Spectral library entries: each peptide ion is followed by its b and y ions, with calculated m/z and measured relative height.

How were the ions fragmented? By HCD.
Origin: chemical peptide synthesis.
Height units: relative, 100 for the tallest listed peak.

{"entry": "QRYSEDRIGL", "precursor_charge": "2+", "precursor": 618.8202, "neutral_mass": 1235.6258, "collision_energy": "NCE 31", "peaks": [[952.473,100,"y8"],[458.309,96,"y4"],[779.332,79,"b6"],[553.273,71,"b9^2+"],[573.336,70,"y5"],[468.220,68,"b7^2+"],[789.410,62,"y7"],[664.305,52,"b5"],[285.167,31,"b2"],[189.123,31,"y2"],[702.378,22,"y6"],[132.102,19,"y1"],[554.791,17,"y9^2+"],[524.762,9,"b8^2+"],[535.262,9,"b4"]]}

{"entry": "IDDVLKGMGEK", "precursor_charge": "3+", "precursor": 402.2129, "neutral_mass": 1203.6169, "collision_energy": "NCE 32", "peaks": [[521.239,100,"y5"],[649.334,77,"y6"],[762.418,63,"y7"],[147.113,42,"y1"],[546.274,39,"y10^2+"],[333.177,24,"y3"],[488.760,17,"y9^2+"],[431.247,17,"y8^2+"],[381.713,13,"y7^2+"],[464.217,12,"y4"],[229.118,10,"b2"],[344.145,9,"b3"],[861.486,7,"y8"],[325.171,7,"y6^2+"],[443.214,6,"b4"],[276.155,4,"y2"],[529.763,1,"b10^2+"]]}

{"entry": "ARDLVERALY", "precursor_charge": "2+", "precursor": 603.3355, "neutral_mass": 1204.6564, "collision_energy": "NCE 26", "peaks": [[512.799,100,"b9^2+"],[522.303,64,"y4"],[978.525,62,"y8"],[343.172,52,"b3"],[863.499,49,"y7"],[420.738,43,"b7^2+"],[684.367,36,"b6"],[456.257,30,"b4"],[182.081,29,"y1"],[228.146,27,"b2"],[651.346,20,"y5"],[750.414,15,"y6"],[555.325,12,"b5"],[567.817,9,"y9^2+"]]}

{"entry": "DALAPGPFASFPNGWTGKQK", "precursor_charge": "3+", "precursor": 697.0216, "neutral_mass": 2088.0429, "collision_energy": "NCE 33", "peaks": [[300.155,100,"b3"],[859.936,77,"y16^2+"],[187.071,56,"b2"],[1015.532,51,"y9"],[374.211,26,"y6^2+"],[147.113,21,"y1"],[1249.632,18,"y11"],[782.899,17,"y14^2+"],[811.410,14,"y15^2+"],[895.455,14,"y17^2+"],[561.336,13,"y5"],[1162.600,12,"y10"],[804.436,12,"y7"],[1320.670,10,"y12"],[460.288,9,"y4"],[508.270,9,"y9^2+"],[275.171,5,"y2"],[734.373,5,"y13^2+"],[918.479,4,"y8"],[747.415,4,"y6"]]}

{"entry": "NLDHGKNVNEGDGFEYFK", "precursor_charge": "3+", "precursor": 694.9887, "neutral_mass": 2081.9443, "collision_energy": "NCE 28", "peaks": [[962.425,100,"y8"],[928.416,61,"y16^2+"],[870.902,58,"y15^2+"],[790.377,52,"y6"],[1091.468,40,"y9"],[294.181,39,"y2"],[228.134,38,"b2"],[802.373,32,"y14^2+"],[813.861,32,"b15^2+"],[147.113,32,"y1"],[457.245,31,"y3"],[1205.511,29,"y10"],[439.728,28,"b8^2+"],[905.404,28,"y7"],[561.270,27,"b10^2+"],[647.295,23,"b12^2+"],[878.448,20,"b8"],[895.392,18,"b16^2+"],[586.287,16,"y4"],[480.220,14,"b4"],[343.161,13,"b3"],[496.749,13,"b9^2+"],[665.337,12,"b6"],[779.379,11,"b7"],[733.356,10,"y5"],[390.193,10,"b7^2+"],[749.339,8,"b14^2+"],[992.491,6,"b9"],[589.781,5,"b11^2+"],[675.805,5,"b13^2+"],[537.242,5,"b5"],[968.927,4,"b17^2+"],[773.862,4,"y13^2+"],[1304.579,2,"y11"],[1418.622,2,"y12"],[1121.533,2,"b10"],[652.793,1,"y11^2+"],[333.172,1,"b6^2+"],[603.259,1,"y10^2+"]]}

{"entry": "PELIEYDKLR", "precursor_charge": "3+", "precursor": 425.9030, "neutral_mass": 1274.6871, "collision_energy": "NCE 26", "peaks": [[823.431,100,"y6"],[589.824,91,"y9^2+"],[525.303,83,"y8^2+"],[531.325,72,"y4"],[694.388,67,"y5"],[227.103,60,"b2"],[468.761,52,"y7^2+"],[347.698,50,"y5^2+"],[416.298,49,"y3"],[340.187,45,"b3"],[582.313,40,"b5"],[288.203,35,"y2"],[936.515,34,"y7"],[175.119,26,"y1"],[453.271,26,"b4"],[412.219,19,"y6^2+"],[266.166,16,"y4^2+"],[208.653,13,"y3^2+"],[860.404,6,"b7"]]}